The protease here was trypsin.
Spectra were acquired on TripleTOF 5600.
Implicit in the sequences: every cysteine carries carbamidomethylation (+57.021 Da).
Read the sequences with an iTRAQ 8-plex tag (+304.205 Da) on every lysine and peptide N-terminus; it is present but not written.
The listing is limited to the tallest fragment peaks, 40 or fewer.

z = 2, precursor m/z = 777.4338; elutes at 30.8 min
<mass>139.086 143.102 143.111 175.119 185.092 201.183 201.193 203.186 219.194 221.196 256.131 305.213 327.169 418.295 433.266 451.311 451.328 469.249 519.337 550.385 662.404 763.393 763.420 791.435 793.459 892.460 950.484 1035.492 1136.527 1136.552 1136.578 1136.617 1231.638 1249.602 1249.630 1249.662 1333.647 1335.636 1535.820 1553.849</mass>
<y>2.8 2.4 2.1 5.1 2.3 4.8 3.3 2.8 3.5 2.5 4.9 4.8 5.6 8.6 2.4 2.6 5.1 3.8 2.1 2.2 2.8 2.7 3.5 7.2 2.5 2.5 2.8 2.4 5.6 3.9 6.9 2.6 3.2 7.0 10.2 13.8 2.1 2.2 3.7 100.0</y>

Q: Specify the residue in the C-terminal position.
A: Arginine (R)

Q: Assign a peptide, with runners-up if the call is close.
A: LTEDEINFIR [almost certain]

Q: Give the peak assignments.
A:
* 175.119 = y1+
* 305.213 = tag ion
* 418.295 = b1+
* 519.337 = b2+
* 662.404 = y5+
* 763.420 = b4+
* 791.435 = y6+
* 892.460 = b5+
* 1035.492 = y8+
* 1136.552 = y9+
* 1249.630 = b8-NH3+
* 1553.849 = prec+

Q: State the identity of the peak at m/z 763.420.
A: Identity of m/z 763.420: b4+ - the first 4 residues (LTED), charge 1+.

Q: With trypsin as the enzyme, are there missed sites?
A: Missed sites: 0.

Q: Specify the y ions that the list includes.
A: y1, y5, y6, y8 and y9.